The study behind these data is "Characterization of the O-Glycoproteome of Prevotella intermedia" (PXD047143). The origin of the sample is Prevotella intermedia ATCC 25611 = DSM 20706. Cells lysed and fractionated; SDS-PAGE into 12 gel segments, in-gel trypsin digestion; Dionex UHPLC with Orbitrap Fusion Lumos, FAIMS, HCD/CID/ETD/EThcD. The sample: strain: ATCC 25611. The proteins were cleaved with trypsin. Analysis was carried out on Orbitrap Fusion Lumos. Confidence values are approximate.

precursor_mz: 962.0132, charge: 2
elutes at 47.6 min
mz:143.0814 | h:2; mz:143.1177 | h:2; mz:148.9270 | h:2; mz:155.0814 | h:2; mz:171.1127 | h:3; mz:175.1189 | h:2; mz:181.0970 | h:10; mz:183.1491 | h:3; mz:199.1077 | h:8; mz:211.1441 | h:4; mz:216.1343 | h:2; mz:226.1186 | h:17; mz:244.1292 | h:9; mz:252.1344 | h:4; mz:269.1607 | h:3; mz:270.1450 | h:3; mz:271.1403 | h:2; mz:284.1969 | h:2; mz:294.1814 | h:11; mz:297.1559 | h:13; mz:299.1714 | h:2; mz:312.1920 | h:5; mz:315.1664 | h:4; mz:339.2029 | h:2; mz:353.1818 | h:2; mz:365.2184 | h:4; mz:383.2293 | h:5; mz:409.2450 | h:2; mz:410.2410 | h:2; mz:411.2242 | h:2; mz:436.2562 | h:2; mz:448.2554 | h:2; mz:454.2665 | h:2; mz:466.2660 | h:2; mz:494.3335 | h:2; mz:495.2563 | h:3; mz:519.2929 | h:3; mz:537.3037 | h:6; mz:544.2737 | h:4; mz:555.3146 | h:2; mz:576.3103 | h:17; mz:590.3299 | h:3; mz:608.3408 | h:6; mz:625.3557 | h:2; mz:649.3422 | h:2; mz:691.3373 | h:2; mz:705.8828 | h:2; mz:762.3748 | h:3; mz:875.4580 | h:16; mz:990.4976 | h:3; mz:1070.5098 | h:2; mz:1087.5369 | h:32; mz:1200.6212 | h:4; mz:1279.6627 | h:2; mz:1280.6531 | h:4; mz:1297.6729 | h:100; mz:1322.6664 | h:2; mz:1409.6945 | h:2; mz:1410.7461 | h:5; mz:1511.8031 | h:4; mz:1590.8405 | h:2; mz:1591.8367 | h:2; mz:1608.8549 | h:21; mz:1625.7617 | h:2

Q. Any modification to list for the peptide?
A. Modifications to report: none.

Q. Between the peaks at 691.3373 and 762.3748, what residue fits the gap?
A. The peaks are 71.0375 apart, matching alanine (A) with residue mass 71.0371.

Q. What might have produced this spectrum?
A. AATAPTLPLPDLADNSSLR
Match probability: 99%
Close rivals: none found

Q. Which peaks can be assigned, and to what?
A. 143.08 -> b2, 171.11 -> internal-PT-CO, 175.12 -> y1, 181.10 -> internal-PT-H2O, 183.15 -> internal-LP-CO, 199.11 -> internal-PT, 211.14 -> internal-LP, 216.13 -> a3, 226.12 -> b3-H2O, 244.13 -> b3, 252.13 -> internal-TAP-H2O, 270.15 -> internal-TAP, 294.18 -> internal-PTL-H2O, 297.16 -> b4-H2O, 312.19 -> internal-PTL, 315.17 -> b4, 383.23 -> internal-APTL, 409.25 -> internal-PTLP, 495.26 -> b6-H2O, 544.27 -> y10^2, 576.31 -> y5, 608.34 -> b7-H2O, 649.34 -> y12^2, 691.34 -> y6, 705.88 -> y13^2, 762.37 -> y7, 875.46 -> y8, 1070.51 -> y10-NH3, 1087.54 -> y10, 1200.62 -> y11, 1279.66 -> y12-H2O, 1280.65 -> y12-NH3, 1297.67 -> y12, 1410.75 -> y13, 1511.80 -> y14, 1590.84 -> y15-H2O, 1591.84 -> y15-NH3, 1608.85 -> y15

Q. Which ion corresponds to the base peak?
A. The peak at m/z 1297.6729 comes from y12, that is, the last 12 residues (PLPDLADNSSLR), charge 1+.

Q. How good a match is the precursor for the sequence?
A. From the calculated m/z, 962.0127, an error of +0.5 ppm follows.